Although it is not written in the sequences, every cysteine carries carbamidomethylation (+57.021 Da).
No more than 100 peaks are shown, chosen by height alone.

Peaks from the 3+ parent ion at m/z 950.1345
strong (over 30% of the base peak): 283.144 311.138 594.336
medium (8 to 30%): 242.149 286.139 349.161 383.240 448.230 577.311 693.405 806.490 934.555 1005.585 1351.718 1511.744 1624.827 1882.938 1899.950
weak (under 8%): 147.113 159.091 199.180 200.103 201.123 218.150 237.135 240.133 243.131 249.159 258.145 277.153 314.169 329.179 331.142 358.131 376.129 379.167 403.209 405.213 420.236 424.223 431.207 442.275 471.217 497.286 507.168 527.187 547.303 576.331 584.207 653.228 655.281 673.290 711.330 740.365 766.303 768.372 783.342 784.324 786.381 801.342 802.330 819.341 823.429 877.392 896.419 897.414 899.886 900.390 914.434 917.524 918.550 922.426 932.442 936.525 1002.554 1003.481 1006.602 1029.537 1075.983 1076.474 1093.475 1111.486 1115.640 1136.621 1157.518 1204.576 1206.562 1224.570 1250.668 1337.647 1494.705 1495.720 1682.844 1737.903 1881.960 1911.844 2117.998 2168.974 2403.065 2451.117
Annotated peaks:
| m/z | ion |
|---|---|
| 147.113 | y1 |
| 383.240 | y3 |
| 497.286 | y4 |
| 594.336 | y5 |
| 693.405 | y6 |
| 806.490 | y7 |
| 934.555 | y8 |
| 1005.585 | y9 |
| 1136.621 | y10 |
| 1250.668 | y11 |
| 1351.718 | y12 |
| 1511.744 | y13 |
| 1624.827 | y14 |
| 1737.903 | y15 |
| 1881.960 | y17 |
| 311.138 | b2 |
| 424.223 | b3 |
| 1111.486 | b10 |
| 1224.570 | b11 |
| 1337.647 | b12 |
| 577.311 | y5-NH3 |
| 917.524 | y8-NH3 |
| 1494.705 | y13-NH3 |
| 1204.576 | y22-NH3^2+ |
| 1093.475 | b10-H2O |
| 1206.562 | b11-H2O |
| 283.144 | a2 |
| 200.103 | int(AQ) |
| 201.123 | int(SL) |
| 237.135 | int(HV) |
| 240.133 | int(GSL-H2O) |
| 242.149 | int(IQ) |
| 249.159 | int(YI-CO) |
| 258.145 | int(GSL) |
| 277.153 | int(YI) |
| 331.142 | int(WGS) |
| 349.161 | int(PNH) |
| 376.129 | int(CTN) |
| 405.213 | int(YIQ) |
| 448.230 | int(VPNH) |
| 507.168 | int(CTNM) |
| 159.091 | immonium W |
| 1495.720 | y13-NH3 isotope |
Call: FYIQGGDWGSLICTNMAQLVPNHVK
Confidence: 99%
Monoisotopic mass: 2847.3836 Da; Mass error: -0.7 ppm; Backbone bonds with an ion: 17 of 24; Precursor neutral mass: 2847.382 Da; Residues the ladder does not order: F1-Y2, Q4-W8, G9-S10, H23-V24

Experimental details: This sample is of Cricetulus griseus origin. The sample: strain: CHO cells; material: cells; extract: membrane fraction. Enzyme: trypsin. Acquisition was done on Q Exactive HF. Multiply charged fragments may be listed at their singly charged m/z, since the data were charge-deconvoluted.